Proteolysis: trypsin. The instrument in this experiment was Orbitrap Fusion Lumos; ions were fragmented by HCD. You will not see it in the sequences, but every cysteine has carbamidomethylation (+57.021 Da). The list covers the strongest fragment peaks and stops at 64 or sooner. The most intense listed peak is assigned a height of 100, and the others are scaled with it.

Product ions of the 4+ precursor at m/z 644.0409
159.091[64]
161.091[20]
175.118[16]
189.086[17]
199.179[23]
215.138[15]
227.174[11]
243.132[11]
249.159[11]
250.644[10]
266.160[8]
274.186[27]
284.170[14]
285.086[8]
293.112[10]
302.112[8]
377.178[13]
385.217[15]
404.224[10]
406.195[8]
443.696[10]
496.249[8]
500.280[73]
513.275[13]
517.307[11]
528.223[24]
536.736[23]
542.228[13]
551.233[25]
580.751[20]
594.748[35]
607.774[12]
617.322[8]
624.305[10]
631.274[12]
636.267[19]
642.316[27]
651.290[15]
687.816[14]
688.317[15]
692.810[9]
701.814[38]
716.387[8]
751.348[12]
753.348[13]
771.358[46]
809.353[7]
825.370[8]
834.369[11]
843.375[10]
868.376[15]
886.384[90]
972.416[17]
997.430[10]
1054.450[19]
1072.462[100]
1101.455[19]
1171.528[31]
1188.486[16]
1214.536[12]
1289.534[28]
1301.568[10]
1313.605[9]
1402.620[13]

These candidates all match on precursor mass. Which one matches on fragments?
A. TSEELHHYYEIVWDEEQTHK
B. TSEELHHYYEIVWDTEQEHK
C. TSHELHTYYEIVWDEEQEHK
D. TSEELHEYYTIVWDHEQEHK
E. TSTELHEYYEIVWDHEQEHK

A. Tally of matched b and y ions: 18 for A, 15 for B, 4 for C, 2 for D and 2 for E.

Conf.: 0.99
Fragment matches: 159.091 -> W immonium, 161.091 -> a2, 189.086 -> b2, 215.138 -> int(EL-CO), 243.132 -> int(EL), 266.160 -> y2-H2O, 284.170 -> y2, 293.112 -> int(YE), 302.112 -> int(WD), 377.178 -> y6-H2O^2+, 385.217 -> y3, 406.195 -> int(YEI), 443.696 -> y7^2+, 496.249 -> y4-NH3, 513.275 -> y4, 528.223 -> y8-NH3^2+, 536.736 -> y8^2+, 580.751 -> b9^2+, 624.305 -> y5-H2O, 636.267 -> b10-H2O^2+, 642.316 -> y5, 692.810 -> b11-H2O^2+, 701.814 -> b11^2+, 751.348 -> b12^2+, 753.348 -> y6-H2O, 771.358 -> y6, 834.369 -> b7, 868.376 -> y7-H2O, 886.384 -> y7, 997.430 -> b8, 1054.450 -> y8-H2O, 1072.462 -> y8, 1171.528 -> y9, 1289.534 -> b10, 1402.620 -> b11